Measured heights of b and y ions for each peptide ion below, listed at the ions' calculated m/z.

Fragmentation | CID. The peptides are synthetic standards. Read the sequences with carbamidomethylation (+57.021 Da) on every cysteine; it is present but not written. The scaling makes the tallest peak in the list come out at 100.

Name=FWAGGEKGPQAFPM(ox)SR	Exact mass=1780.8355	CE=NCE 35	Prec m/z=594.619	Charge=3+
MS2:
175.1190,2.1 <y1>|205.0968,0.1 <y3^2>|253.6232,0.4 <y4^2>|262.1510,0.1 <y2>|327.1574,0.5 <y5^2>|334.1550,22.5 <b2>|362.6760,0.1 <y6^2>|405.1921,4.5 <b3>|
409.1864,0.1 <y3>|417.2007,0.5 <b8^2>|462.2136,1.2 <b4>|465.7271,0.1 <b9^2>|475.2317,0.7 <y8^2>|503.7424,0.9 <y9^2>|506.2391,9.5 <y4>|519.2350,0.4 <b5>|
529.7563,1.2 <b10^2>|565.2749,2.5 <b11^2>|567.7899,1.4 <y10^2>|632.3112,0.8 <y11^2>|638.8091,2.7 <b12^2>|648.2776,0.6 <b6>|653.3076,1.9 <y5>|660.8219,6.4 <y12^2>|
687.3355,0.2 <b13^2>|689.3326,38.7 <y13^2>|724.8512,100.0 <y14^2>|760.8532,0.1 <b14^2>|776.3726,0.5 <b7>|804.3692,0.2 <b15^2>|817.8908,1.6 <y15^2>|833.3940,0.4 <b8>|
852.4033,0.1 <y7>|930.4468,0.1 <b9>|949.4560,0.2 <y8>|1006.4775,0.6 <y9>|1058.5054,0.2 <b10>|1129.5425,0.4 <b11>|1134.5724,0.1 <y10>|1276.6110,0.2 <b12>
//

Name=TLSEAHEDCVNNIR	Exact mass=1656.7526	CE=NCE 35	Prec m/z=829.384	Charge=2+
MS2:
288.2030,6.2 <y2>|302.1711,1.8 <b3>|402.2459,5.7 <y3>|431.2137,1.6 <b4>|442.1932,0.6 <b8^2>|502.2508,3.6 <b5>|510.2324,0.6 <y8^2>|516.2889,22.1 <y4>|
522.2086,0.3 <b9^2>|578.7618,29.8 <y9^2>|614.2804,30.0 <y10^2>|615.3573,15.2 <y5>|628.7642,0.4 <b11^2>|639.3097,20.6 <b6>|678.8017,12.0 <y11^2>|685.7857,0.9 <b12^2>|
722.3177,100.0 <y12^2>|742.3278,2.1 <b13^2>|768.3522,27.0 <b7>|775.3879,55.7 <y6>|778.8597,5.3 <y13^2>|883.3792,26.3 <b8>|890.4149,67.2 <y7>|1019.4575,85.4 <y8>|
1043.4098,6.1 <b9>|1142.4783,11.3 <b10>|1156.5164,72.5 <y9>|1227.5535,21.4 <y10>|1256.5212,5.4 <b11>|1356.5961,3.1 <y11>|1370.5641,4.4 <b12>|1443.6282,8.2 <y12>|
1483.6482,8.3 <b13>
//

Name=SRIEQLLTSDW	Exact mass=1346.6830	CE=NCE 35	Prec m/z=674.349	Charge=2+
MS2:
205.0972,10.3 <y1>|244.1404,1.1 <b2>|307.6665,0.1 <b5^2>|320.1241,23.9 <y2>|357.2245,1.4 <b3>|364.2085,0.3 <b6^2>|407.1561,15.5 <y3>|420.7505,1.7 <b7^2>|
471.2744,7.6 <b8^2>|486.2671,7.1 <b4>|508.2038,53.9 <y4>|514.7904,0.6 <b9^2>|572.3038,12.6 <b10^2>|614.3256,15.5 <b5>|621.2878,21.3 <y5>|727.4097,30.1 <b6>|
734.3719,9.9 <y6>|840.4938,100.0 <b7>|862.4305,4.5 <y7>|941.5414,49.7 <b8>|991.4731,1.4 <y8>|1028.5735,20.0 <b9>|1104.5571,2.0 <y9>|1143.6005,34.6 <b10>|
1260.6583,0.1 <y10>
//

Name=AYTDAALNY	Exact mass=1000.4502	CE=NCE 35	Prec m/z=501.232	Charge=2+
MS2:
182.0812,28.1 <y1>|235.1077,7.5 <b2>|296.1241,30.2 <y2>|336.1554,4.1 <b3>|409.2082,83.2 <y3>|451.1823,7.6 <b4>|480.2453,49.5 <y4>|522.2195,37.7 <b5>|
551.2824,6.0 <y5>|593.2566,100.0 <b6>|666.3093,5.3 <y6>|706.3406,43.1 <b7>|767.3570,12.0 <y7>|820.3835,34.0 <b8>|930.4203,0.1 <y8>
//

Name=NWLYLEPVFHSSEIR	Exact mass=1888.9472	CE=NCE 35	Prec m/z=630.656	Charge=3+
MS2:
175.1190,0.1 <y1>|288.2030,2.2 <y2>|296.1585,0.1 <y5^2>|301.1295,14.0 <b2>|364.6879,0.2 <y6^2>|414.2136,19.7 <b3>|417.2456,0.1 <y3>|438.2221,1.2 <y7^2>|
487.7563,0.4 <y8^2>|504.2776,0.4 <y4>|536.2827,9.0 <y9^2>|577.2769,6.4 <b4>|600.8040,9.5 <y10^2>|650.3297,0.2 <b10^2>|657.3461,30.3 <y11^2>|690.3610,2.3 <b5>|
693.8457,0.1 <b11^2>|728.3686,0.8 <y6>|737.3617,0.4 <b12^2>|738.8777,87.6 <y12^2>|795.4197,100.0 <y13^2>|819.4036,1.3 <b6>|858.4250,0.2 <b14^2>|875.4370,0.5 <y7>|
888.4594,0.9 <y14^2>|916.4564,0.3 <b7>|974.5054,0.2 <y8>|1015.5247,0.2 <b8>|1071.5582,1.3 <y9>|1162.5931,0.1 <b9>|1200.6007,0.1 <y10>|1476.7482,0.1 <y12>
//